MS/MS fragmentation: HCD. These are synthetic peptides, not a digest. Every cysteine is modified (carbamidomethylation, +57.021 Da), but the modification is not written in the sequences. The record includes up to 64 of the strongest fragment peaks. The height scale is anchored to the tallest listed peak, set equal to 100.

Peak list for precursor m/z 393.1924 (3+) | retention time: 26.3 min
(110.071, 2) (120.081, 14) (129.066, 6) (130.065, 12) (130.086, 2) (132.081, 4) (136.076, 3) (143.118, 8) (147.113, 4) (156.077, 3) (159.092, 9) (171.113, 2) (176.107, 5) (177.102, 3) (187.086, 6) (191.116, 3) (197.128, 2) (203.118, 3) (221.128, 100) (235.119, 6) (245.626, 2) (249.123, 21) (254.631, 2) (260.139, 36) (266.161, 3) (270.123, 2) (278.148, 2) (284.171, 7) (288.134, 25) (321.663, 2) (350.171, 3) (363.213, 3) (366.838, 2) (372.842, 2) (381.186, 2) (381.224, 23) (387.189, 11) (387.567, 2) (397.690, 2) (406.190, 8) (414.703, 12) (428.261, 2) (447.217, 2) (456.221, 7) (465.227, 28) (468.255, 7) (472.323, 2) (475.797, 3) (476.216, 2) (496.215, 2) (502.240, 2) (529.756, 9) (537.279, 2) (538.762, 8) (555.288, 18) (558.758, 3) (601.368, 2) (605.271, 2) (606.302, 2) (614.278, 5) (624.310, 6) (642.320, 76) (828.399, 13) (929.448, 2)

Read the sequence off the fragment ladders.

With m/z 393.1924 and charge 3+, the precursor has a neutral mass of 1176.555 Da.

The y series is read from the C-terminus and starts from water plus a proton (19.018):
y1 147.113: +128.095 = K
y2 284.171: +137.058 = H
y3 381.224: +97.053 = P
y4 468.255: +87.031 = S
y5 555.288: +87.033 = S
y6 642.320: +87.032 = S
y7 828.399: +186.079 = W
y8 929.448: +101.049 = T
What is left from the last y ion to MH+: 248.11 = a gap that fits F + T (order open)

b ions read from the N-terminal end; the starting point is a proton (1.007):
b2 249.123: +248.116 = a gap that fits F + T (order open)
b3 350.171: +101.048 = T

These singly charged ions give only part of the sequence: {248.116}TWSSSPHK.

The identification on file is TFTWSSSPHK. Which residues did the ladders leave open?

The gap of 248.116 is TF, calculated 248.116.
Peptide mass: 1176.556 Da (calculated).

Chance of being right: 0.99
Peak labels: y1 (147.11) | y2 (284.17) | y3 (381.22) | y3++ (191.12) | y4 (468.26) | y5 (555.29) | y5++ (278.15) | y6 (642.32) | y6++ (321.66) | y7 (828.40) | y7++ (414.70) | y8 (929.45) | y8++ (465.23) | y9++ (538.76) | b2 (249.12) | b3 (350.17) | y1-NH3 (130.09) | y2-H2O (266.16) | y3-H2O (363.21) | y5-H2O (537.28) | y6-H2O (624.31) | y7-NH3++ (406.19) | y8-H2O++ (456.22) | y9-H2O++ (529.76) | b5-H2O (605.27) | a2 (221.13) | precursor-H2O+++ (387.19) | internal PH (235.12) | internal TW-CO (260.14) | internal TW-H2O (270.12) | internal TW (288.13) | immonium H (110.07) | immonium F (120.08) | immonium W (159.09)